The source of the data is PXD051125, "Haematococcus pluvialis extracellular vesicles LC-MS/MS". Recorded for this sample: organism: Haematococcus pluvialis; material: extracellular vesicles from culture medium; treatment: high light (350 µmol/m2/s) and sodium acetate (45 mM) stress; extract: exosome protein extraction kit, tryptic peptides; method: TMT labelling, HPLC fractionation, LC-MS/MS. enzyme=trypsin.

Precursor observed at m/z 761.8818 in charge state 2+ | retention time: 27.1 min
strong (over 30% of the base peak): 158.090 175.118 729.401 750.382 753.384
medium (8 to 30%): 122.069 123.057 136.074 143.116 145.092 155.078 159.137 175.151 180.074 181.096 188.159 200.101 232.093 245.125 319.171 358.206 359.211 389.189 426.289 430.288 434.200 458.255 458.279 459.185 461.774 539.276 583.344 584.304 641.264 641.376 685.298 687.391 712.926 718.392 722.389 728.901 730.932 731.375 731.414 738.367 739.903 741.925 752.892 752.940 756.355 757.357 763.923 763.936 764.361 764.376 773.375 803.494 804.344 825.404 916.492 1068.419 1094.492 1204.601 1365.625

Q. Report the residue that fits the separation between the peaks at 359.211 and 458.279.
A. That is a gap of 99.068, so it matches valine (V) (residue mass 99.068).

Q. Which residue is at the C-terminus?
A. R = arginine.

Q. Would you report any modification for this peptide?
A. Yes, namely a TMT 6/10/11-plex tag on the N-terminus.

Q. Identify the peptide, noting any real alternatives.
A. [TMT6plex]-EVYEPLEDGSR
Assignment confidence: 98%
Competing matches: none in contention

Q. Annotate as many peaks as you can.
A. {"b4": 750.382, "y1": 175.118, "y1-NH3": 158.090, "imm Y": 136.074, "y7": 773.375, "b1": 359.211, "y4": 434.200, "y2-NH3": 245.125, "b8": 1204.601, "y7-NH3": 756.355, "a2": 430.288, "a4": 722.389, "b2": 458.279, "y3": 319.171}

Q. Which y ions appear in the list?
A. y1, y3, y4 and y7.

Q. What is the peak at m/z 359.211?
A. m/z 359.211 represents b1, namely the first residue (E), charge 1+.